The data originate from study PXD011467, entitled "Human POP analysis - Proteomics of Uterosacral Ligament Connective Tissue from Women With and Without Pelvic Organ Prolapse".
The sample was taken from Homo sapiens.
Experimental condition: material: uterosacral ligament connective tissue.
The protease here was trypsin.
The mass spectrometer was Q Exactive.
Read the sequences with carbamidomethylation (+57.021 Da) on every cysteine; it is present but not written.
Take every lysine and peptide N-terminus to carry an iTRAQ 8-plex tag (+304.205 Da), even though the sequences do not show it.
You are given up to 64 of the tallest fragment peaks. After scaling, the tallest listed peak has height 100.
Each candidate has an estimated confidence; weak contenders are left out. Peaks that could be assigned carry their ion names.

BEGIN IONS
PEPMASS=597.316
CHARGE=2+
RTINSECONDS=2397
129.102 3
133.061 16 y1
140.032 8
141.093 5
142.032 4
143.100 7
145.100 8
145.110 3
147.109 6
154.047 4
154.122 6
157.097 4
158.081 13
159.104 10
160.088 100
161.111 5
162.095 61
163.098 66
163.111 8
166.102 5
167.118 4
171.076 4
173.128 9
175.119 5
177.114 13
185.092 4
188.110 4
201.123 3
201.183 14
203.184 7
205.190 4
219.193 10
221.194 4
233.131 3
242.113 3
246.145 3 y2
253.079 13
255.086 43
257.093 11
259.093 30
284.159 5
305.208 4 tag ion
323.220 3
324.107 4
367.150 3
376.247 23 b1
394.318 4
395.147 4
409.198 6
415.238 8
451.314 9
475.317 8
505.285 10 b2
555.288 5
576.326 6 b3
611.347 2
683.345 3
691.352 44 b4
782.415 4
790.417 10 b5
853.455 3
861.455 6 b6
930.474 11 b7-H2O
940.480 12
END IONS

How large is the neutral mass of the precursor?
Multiplying (m/z − 1.00728) by 2 gives a neutral mass of 1192.617 Da.

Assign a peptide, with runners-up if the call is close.
AEADVASLN 99%

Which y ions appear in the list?
y1 and y2.

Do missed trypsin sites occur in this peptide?
Zero missed sites.

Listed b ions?
b1, b2, b3, b4, b5 and b6.

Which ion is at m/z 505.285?
The peak at m/z 505.285 is the ion b2, which here means the first 2 residues (AE), charge 1+.